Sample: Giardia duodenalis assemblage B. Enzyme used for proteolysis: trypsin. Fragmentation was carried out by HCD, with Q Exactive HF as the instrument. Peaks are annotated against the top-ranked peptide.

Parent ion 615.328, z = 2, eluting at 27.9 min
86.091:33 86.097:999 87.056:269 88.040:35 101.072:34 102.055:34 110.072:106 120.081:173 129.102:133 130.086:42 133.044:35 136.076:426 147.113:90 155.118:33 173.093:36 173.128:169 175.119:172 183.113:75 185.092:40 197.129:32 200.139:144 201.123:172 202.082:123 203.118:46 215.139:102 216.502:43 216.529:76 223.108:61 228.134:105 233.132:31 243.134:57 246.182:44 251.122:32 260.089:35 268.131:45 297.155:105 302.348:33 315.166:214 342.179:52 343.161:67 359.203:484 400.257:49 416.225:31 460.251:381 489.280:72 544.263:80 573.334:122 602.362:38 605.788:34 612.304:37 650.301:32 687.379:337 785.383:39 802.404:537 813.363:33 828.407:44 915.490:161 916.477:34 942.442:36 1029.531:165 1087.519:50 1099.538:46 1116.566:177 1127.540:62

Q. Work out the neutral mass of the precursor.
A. 1228.641 Da; that is (m/z − 1.00728) times 2.

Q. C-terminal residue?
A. Arginine [R].

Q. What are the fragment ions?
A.
  175.119 y1 +R
  359.203 y3 +PS
  460.251 y4 +T
  573.334 y5 +L
  687.379 y6 +N
  802.404 y7 +D
  915.490 y8 +L
  1029.531 y9 +N
  1116.566 y10 +S
  201.123 b2 +IS
  315.166 b3 +N
  342.179 y3-17
  785.383 y7-17
  1099.538 y10-17
  183.113 b2-18
  297.155 b3-18
  173.128 a2
  185.092 internal-PS
  197.129 internal-LT-18
  200.139 internal-NL-28
  202.082 internal-SN
  215.139 internal-LT
  228.134 internal-NL
  343.161 internal-NLD
  86.097 imm L/I
  87.056 imm N
  88.040 imm D

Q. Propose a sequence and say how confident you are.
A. ISNLDNLTPSR (confidence 99%)

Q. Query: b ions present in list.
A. b2 and b3.

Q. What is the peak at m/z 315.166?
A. The peak at m/z 315.166 comes from b3, that is, the first 3 residues (ISN), charge 1+.

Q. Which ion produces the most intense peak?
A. The signal at m/z 86.097 corresponds to imm L/I, namely the immonium ion of leucine or isoleucine.

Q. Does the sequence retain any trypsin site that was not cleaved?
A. No site was missed.